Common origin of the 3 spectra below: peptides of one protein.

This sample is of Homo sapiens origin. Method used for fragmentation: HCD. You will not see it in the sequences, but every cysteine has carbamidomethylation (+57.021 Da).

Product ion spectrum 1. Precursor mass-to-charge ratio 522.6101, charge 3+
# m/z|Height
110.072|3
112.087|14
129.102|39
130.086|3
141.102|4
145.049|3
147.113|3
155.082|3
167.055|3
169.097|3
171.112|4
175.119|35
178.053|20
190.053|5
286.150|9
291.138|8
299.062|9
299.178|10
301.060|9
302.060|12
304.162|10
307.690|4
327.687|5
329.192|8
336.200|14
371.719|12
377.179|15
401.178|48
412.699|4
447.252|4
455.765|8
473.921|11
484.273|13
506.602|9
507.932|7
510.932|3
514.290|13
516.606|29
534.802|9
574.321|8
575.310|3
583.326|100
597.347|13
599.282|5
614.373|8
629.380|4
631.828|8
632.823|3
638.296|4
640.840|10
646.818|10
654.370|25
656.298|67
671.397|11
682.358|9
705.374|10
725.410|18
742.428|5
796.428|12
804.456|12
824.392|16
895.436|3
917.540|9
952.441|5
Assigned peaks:
- 175.119: y1 +R
- 614.373: y5
- 307.690: y5++
- 671.397: y6 +G
- 336.200: y6++
- 742.428: y7 +A
- 371.719: y7++
- 455.765: y9++ +PA
- 484.273: y10++ +G
- 534.802: y11++ +T
- 583.326: y12++ +P
- 640.840: y13++ +D
- 286.150: b2 +[Acetyl]-SR
- 401.178: b3 +D
- 599.282: b5 +PT
- 656.298: b6 +G
- 377.179: b7++ +P
- 824.392: b8 +A
- 412.699: b8++
- 895.436: b9 +A
- 952.441: b10 +G
- 646.818: b13++ +PSR
- 597.347: y5-NH3
- 299.178: y5-NH3++
- 654.370: y6-NH3
- 327.687: y6-NH3++
- 725.410: y7-NH3
- 447.252: y9-NH3++
- 574.321: y12-H2O++
- 631.828: y13-H2O++
- 291.138: b5-H2O++
- 638.296: b6-H2O
- 516.606: p-H2O+++
- 141.102: int PA-CO
- 155.082: int GP
- 169.097: int PA
- 112.087: imm R-NH3
Proposed peptide: [Acetyl]-SRDPTGPAAGPSRVR [very high, 99%]

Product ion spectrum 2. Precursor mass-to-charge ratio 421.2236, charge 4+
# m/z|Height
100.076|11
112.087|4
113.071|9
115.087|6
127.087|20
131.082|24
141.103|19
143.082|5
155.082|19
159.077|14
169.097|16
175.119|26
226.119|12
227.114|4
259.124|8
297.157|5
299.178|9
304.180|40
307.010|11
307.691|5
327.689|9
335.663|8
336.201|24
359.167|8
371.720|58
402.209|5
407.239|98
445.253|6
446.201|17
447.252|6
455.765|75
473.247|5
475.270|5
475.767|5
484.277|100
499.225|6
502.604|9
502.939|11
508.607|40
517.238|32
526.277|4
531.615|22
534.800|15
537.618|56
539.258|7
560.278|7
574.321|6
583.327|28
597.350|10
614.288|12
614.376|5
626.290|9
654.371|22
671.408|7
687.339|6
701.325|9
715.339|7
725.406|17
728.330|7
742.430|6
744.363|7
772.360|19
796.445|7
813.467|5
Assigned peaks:
- 175.119: y1 +R
- 614.376: y5
- 307.691: y5++
- 336.201: y6++ +G
- 742.430: y7 +A
- 371.720: y7++
- 813.467: y8 +A
- 407.239: y8++
- 455.765: y9++ +P
- 304.180: y9+++
- 484.277: y10++ +G
- 534.800: y11++ +T
- 583.327: y12++ +P
- 508.607: y15+++ +SRD
- 537.618: y16+++ +S
- 159.077: b2 +AS
- 402.209: b4 +SR
- 517.238: b5 +D
- 259.124: b5++
- 614.288: b6 +P
- 715.339: b7 +T
- 772.360: b8 +G
- 597.350: y5-NH3
- 299.178: y5-NH3++
- 654.371: y6-NH3
- 327.689: y6-NH3++
- 725.406: y7-NH3
- 796.445: y8-NH3
- 447.252: y9-NH3++
- 475.270: y10-H2O++
- 475.767: y10-NH3++
- 574.321: y12-H2O++
- 499.225: b5-H2O
- 131.082: a2
- 687.339: a7
- 744.363: a8
- 115.087: int AA-CO
- 127.087: int GP-CO
- 141.103: int PA-CO
- 143.082: int AA
- 155.082: int GP
- 169.097: int PA
- 226.119: int GPA
- 297.157: int GPAA
- 359.167: int SRD
- 446.201: int SSRD
- 112.087: imm R-NH3
Proposed peptide: ASSRDPTGPAAGPSRVR [very high, 99%]

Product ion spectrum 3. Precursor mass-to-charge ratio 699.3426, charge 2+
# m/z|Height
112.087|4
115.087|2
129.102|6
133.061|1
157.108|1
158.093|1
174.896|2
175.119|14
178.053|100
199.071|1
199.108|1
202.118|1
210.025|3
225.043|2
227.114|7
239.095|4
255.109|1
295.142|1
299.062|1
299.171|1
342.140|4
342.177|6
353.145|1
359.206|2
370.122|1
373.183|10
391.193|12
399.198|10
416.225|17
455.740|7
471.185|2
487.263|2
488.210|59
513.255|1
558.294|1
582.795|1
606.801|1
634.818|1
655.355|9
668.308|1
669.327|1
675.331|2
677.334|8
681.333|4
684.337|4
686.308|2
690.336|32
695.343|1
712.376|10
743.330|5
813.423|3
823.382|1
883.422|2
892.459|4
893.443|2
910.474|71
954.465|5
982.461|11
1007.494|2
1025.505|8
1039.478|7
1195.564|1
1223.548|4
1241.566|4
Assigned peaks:
- 175.119: y1 +R
- 359.206: y3 +PS
- 416.225: y4 +G
- 487.263: y5 +A
- 558.294: y6 +A
- 655.355: y7 +P
- 712.376: y8 +G
- 813.423: y9 +T
- 910.474: y10 +P
- 455.740: y10++
- 1025.505: y11 +D
- 513.255: y11++
- 634.818: y13++ +SR
- 373.183: b3 +[Acetyl]-SSR
- 488.210: b4 +D
- 686.308: b6 +PT
- 743.330: b7 +G
- 982.461: b10 +PAA
- 1039.478: b11 +G
- 1223.548: b13 +PS
- 157.108: y1-H2O
- 158.093: y1-NH3
- 342.177: y3-NH3
- 399.198: y4-NH3
- 695.343: y8-NH3
- 892.459: y10-H2O
- 893.443: y10-NH3
- 1007.494: y11-H2O
- 582.795: y12-NH3++
- 199.071: b2-H2O
- 471.185: b4-NH3
- 668.308: b6-H2O
- 954.465: a10
- 1195.564: a13
- 690.336: p-H2O++
- 199.108: int PT
- 112.087: imm R-NH3
Proposed peptide: [Acetyl]-SSRDPTGPAAGPSR [very high, 99%]

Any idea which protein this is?
Ferritin, mitochondrial (FTMT, Q8N4E7).

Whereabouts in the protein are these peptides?
ASSRDPTGPAAGPSRVR (53-69), SSRDPTGPAAGPSR (54-67), SRDPTGPAAGPSRVR (55-69).

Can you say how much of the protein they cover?
17/242 residues (7%).